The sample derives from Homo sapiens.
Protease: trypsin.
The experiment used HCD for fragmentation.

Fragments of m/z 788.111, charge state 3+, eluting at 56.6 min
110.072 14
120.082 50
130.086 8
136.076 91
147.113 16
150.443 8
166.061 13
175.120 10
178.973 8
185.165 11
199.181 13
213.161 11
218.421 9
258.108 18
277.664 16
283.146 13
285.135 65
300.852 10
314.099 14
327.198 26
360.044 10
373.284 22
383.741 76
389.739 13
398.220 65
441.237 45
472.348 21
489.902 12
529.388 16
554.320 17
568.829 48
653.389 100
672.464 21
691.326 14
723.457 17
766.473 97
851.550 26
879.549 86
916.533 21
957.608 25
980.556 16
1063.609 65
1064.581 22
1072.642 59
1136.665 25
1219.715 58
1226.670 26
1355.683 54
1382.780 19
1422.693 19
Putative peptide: RFHLVLLQEYFDESLVLLK
Posterior probability: 0.99
Also possible: -
Explained intensity: 69%; Bonds covered: 12 of 18; Protein: Galactosylceramide sulfotransferase (GAL3ST1, Q99999); Protein positions: 245-263; Observed mass: 2361.311 Da; Order taken from the database: R1-H3, Q8-E9, D12-E13, S14-L15
Matched peaks: 147.113: y1 | 373.284: y3 | 472.348: y4 | 672.464: y6 | 916.533: y8 | 1063.609: y9 | 1226.670: y10 | 441.237: b3 | 554.320: b4 | 277.664: b4^2 | 653.389: b5 | 327.198: b5^2 | 766.473: b6 | 383.741: b6^2 | 879.549: b7 | 1136.665: b9 | 568.829: b9^2 | 130.086: y1-NH3 | 185.165: internal LV-CO | 213.161: internal LV | 258.108: internal QE | 285.135: internal FH | 398.220: internal FHL | 110.072: imm(H) | 120.082: imm(F) | 136.076: imm(Y)